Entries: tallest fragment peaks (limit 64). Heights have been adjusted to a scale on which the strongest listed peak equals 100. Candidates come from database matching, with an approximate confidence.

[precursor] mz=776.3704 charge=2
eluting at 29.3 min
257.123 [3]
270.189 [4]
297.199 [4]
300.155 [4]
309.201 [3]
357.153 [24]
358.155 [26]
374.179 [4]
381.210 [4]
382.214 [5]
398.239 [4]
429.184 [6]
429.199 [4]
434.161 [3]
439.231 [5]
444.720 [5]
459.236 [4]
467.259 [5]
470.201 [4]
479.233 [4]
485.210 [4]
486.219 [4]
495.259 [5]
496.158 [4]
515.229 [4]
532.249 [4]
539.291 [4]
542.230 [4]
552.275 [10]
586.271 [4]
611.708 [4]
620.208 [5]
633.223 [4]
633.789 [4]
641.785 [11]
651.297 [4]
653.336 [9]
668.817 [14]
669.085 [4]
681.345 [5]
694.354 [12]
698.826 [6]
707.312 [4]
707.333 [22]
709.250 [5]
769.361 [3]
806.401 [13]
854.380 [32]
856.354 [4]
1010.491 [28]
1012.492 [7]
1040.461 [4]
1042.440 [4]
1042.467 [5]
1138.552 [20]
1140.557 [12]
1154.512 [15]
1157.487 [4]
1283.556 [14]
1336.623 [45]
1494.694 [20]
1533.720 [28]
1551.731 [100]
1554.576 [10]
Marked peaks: {"y(3) +YAK": 381.210, "y(5) +NG": 552.275, "y(7) +AA": 694.354, "y(8) +C(cam)": 854.380, "y(9) +W": 1040.461, "y(10) +N": 1154.512, "y(11)^2 +Q": 641.785, "b(4)": 398.239, "b(5)-NH3": 495.259, "b(6)-NH3": 681.345, "prec": 1551.731}
Candidates:
1) VGIQNWC(cam)AANGYAK	near certain, 99%
Chemical formula: C68H102N20O20S
Calculated monoisotopic mass: 1550.7300 Da
Mass error: -2.4 ppm
Organism: Caulobacter vibrioides
Termini: one end was not made by the enzyme
Stretches of unproven order: V1-I3, N10-G11, Y12-K14

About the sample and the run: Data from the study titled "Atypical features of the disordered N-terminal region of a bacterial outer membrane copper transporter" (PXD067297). The biological source of the sample is Caulobacter vibrioides NA1000. The sample: strain: NA1000; medium: PYE. Protein digestion was performed with trypsin. Source instrument: timsTOF Pro.